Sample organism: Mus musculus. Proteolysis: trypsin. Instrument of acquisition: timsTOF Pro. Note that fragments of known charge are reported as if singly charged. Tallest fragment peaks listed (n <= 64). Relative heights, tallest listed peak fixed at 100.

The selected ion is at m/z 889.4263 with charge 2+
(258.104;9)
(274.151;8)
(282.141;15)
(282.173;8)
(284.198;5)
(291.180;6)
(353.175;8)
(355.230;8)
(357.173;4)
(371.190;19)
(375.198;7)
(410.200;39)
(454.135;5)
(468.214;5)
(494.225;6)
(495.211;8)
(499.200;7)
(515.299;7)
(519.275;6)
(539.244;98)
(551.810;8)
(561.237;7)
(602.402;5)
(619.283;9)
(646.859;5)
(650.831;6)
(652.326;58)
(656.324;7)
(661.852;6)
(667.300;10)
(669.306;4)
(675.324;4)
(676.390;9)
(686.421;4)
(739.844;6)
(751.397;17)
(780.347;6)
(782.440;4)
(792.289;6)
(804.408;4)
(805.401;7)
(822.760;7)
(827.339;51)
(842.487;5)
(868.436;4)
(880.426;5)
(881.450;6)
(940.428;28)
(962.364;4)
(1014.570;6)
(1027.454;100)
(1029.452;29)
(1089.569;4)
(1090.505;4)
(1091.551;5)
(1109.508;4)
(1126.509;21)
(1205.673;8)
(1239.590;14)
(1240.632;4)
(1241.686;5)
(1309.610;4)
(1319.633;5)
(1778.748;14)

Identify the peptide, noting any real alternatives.
  [-17.0265]-QAVQELVSLC[+57.0215]YEEAR [almost certain, 99%]

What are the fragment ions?
282.141 [b3]; 357.173 [VQE internal]; 371.190 [QEL internal]; 375.198 [y3]; 410.200 [b4]; 539.244 [b5]; 652.326 [b6]; 667.300 [y5]; 739.844 [y12-H2O²⁺]; 751.397 [b7]; 827.339 [y6]; 880.426 [precursor-H2O²⁺]; 940.428 [y7]; 1027.454 [y8]; 1109.508 [y9-NH3]; 1126.509 [y9]; 1239.590 [y10]